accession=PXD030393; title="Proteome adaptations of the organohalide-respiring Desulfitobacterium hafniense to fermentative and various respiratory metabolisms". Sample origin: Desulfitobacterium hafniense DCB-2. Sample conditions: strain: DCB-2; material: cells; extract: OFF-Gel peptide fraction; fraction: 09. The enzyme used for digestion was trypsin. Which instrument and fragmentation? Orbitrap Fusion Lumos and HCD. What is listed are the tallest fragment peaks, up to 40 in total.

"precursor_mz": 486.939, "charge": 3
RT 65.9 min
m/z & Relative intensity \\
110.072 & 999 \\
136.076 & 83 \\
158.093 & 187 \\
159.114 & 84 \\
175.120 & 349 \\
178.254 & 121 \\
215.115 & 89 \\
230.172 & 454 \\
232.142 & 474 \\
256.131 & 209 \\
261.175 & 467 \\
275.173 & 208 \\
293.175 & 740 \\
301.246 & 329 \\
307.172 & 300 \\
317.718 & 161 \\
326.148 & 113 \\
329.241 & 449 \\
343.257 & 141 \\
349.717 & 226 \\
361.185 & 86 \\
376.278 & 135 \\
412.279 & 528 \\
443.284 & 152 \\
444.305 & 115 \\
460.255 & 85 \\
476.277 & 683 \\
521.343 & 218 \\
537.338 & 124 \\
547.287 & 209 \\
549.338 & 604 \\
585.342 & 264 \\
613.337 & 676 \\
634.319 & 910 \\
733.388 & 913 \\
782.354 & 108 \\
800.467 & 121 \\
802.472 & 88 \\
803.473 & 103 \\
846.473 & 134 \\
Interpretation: (tmt)-VM(ox)HIVSSVEGR
Probability: 99%
Other candidates: none found
PTMs: a TMT 6/10/11-plex tag on the N-terminus and oxidation on M2
Share of listed intensity explained: 70%
Cleavages seen: 10 of 10
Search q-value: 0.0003
Protein match: Anthranilate synthase (Dhaf_4375, B8FVH8)
Protein positions: 360-370
Species: Desulfitobacterium hafniense
Precursor neutral mass: 1457.795 Da
Residues the ladder does not order: none
Peak labels:
m/z 110.07: immonium H
m/z 158.09: y1-NH3
m/z 175.12: y1
m/z 215.12: y2-NH3
m/z 230.17: cleaved tag
m/z 232.14: y2
m/z 301.25: a1
m/z 307.17: b3^2
m/z 329.24: b1
m/z 361.19: y3
m/z 412.28: b2-CH4SO
m/z 460.26: y4
m/z 476.28: b2
m/z 547.29: y5
m/z 549.34: b3-CH4SO
m/z 585.34: a3
m/z 613.34: b3
m/z 634.32: y6
m/z 733.39: y7
m/z 846.47: y8